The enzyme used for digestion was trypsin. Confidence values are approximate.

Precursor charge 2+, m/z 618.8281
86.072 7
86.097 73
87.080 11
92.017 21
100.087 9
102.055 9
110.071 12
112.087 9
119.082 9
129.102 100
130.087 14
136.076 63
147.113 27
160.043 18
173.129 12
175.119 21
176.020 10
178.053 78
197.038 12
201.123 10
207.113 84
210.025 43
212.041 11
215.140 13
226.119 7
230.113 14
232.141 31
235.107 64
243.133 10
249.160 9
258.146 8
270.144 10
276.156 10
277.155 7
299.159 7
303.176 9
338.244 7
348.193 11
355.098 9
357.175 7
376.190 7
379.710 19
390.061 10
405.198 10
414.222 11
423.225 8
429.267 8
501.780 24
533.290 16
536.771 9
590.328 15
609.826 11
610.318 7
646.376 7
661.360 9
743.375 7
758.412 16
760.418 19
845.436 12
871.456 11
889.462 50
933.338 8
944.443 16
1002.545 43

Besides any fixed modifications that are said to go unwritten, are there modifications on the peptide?
No reportable modification.

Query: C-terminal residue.
Lysine [K].

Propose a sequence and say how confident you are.
* AYIENIKEEK (prob. 0.99)

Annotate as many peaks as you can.
86.097 [imm L/I], 102.055 [imm E], 129.102 [y1-H2O], 130.087 [y1-NH3], 136.076 [imm Y], 147.113 [y1], 207.113 [a2], 215.140 [int. IE-CO], 235.107 [b2], 243.133 [int. IE], 249.160 [int. YI-CO], 258.146 [y2-H2O], 276.156 [y2], 277.155 [int. YI], 348.193 [b3], 357.175 [int. IEN], 405.198 [y3], 501.780 [y8++], 533.290 [y4], 536.771 [b9-H2O++], 609.826 [precursor-H2O++], 610.318 [precursor-NH3++], 646.376 [y5], 760.418 [y6], 871.456 [y7-H2O], 889.462 [y7], 1002.545 [y8]

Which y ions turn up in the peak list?
y1, y2, y3, y4, y5, y6, y7 and y8.